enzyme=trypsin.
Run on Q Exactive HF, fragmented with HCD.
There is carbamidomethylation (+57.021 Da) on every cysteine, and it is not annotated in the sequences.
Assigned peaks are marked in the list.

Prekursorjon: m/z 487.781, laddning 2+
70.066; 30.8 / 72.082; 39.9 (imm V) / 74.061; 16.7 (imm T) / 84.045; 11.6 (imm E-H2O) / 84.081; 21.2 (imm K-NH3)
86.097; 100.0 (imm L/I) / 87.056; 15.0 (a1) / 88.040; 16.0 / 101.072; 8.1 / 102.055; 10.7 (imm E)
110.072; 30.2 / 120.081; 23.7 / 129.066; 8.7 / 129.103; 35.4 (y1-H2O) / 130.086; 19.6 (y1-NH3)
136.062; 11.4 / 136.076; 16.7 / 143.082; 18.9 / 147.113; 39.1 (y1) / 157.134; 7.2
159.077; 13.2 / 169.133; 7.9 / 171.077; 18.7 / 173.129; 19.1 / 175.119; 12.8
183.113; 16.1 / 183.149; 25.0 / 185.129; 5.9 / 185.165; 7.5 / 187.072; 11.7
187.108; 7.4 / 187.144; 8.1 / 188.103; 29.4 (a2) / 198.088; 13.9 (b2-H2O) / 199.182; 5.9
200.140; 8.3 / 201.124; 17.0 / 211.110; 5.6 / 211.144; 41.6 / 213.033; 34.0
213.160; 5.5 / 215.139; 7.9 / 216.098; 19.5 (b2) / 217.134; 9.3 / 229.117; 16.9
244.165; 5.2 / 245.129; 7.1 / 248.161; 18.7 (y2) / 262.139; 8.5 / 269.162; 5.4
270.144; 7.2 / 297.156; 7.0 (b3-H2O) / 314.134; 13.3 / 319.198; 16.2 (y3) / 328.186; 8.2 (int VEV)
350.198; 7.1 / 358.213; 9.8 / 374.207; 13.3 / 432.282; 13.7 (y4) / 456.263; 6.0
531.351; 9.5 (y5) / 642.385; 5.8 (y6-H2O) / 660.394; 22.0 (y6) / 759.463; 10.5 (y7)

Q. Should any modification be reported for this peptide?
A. No modifications to list.

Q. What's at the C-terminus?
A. That is lysine (K).

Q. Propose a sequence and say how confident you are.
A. NTVEVLATK
Conf.: confident, 99%
Next best: none found

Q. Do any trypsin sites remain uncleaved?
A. Missed cleavages: none.

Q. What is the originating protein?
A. CHANNEL_COLICIN domain-containing protein (C03B1.14, Q95QY5, Caenorhabditis elegans), residues 149 to 157.

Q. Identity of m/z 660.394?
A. mz=660.394; ion=y6; description=the last 6 residues (EVLATK), charge 1+

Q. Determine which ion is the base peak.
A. The peak at m/z 86.097 comes from imm L/I, that is, the immonium ion of leucine or isoleucine.